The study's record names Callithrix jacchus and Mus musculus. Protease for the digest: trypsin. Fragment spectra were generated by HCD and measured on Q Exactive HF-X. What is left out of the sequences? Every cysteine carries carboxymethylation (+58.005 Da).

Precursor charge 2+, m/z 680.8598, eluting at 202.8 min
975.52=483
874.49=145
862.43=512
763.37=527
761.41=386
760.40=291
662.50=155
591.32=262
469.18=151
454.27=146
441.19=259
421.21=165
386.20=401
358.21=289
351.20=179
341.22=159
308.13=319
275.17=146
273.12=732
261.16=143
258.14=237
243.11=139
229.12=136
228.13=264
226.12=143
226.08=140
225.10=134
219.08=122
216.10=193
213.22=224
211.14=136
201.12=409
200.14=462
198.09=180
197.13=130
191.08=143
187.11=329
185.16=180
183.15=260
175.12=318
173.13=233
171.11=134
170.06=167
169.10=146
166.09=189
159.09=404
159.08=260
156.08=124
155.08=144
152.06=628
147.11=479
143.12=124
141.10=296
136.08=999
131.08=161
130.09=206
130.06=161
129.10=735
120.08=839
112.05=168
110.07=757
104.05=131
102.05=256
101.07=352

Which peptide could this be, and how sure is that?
{"SANILVGN[Deamidated]GLICK": "95%"}

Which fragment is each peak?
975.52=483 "y9"
874.49=145 "?"
862.43=512 "y8"
763.37=527 "y7"
761.41=386 "?"
760.40=291 "?"
662.50=155 "?"
591.32=262 "y5"
469.18=151 "?"
454.27=146 "?"
441.19=259 "?"
421.21=165 "y3"
386.20=401 "b4"
358.21=289 "a4"
351.20=179 "?"
341.22=159 "?"
308.13=319 "y2"
275.17=146 "?"
273.12=732 "b3"
261.16=143 "?"
258.14=237 "?"
243.11=139 "?"
229.12=136 "?"
228.13=264 "?"
226.12=143 "?"
226.08=140 "?"
225.10=134 "?"
219.08=122 "?"
216.10=193 "?"
213.22=224 "?"
211.14=136 "?"
201.12=409 "?"
200.14=462 "?"
198.09=180 "?"
197.13=130 "?"
191.08=143 "?"
187.11=329 "?"
185.16=180 "?"
183.15=260 "?"
175.12=318 "?"
173.13=233 "?"
171.11=134 "?"
170.06=167 "?"
169.10=146 "?"
166.09=189 "?"
159.09=404 "?"
159.08=260 "b2"
156.08=124 "?"
155.08=144 "?"
152.06=628 "?"
147.11=479 "y1"
143.12=124 "?"
141.10=296 "?"
136.08=999 "?"
131.08=161 "a2"
130.09=206 "y1-NH3"
130.06=161 "?"
129.10=735 "y1-H2O"
120.08=839 "?"
112.05=168 "?"
110.07=757 "?"
104.05=131 "?"
102.05=256 "?"
101.07=352 "?"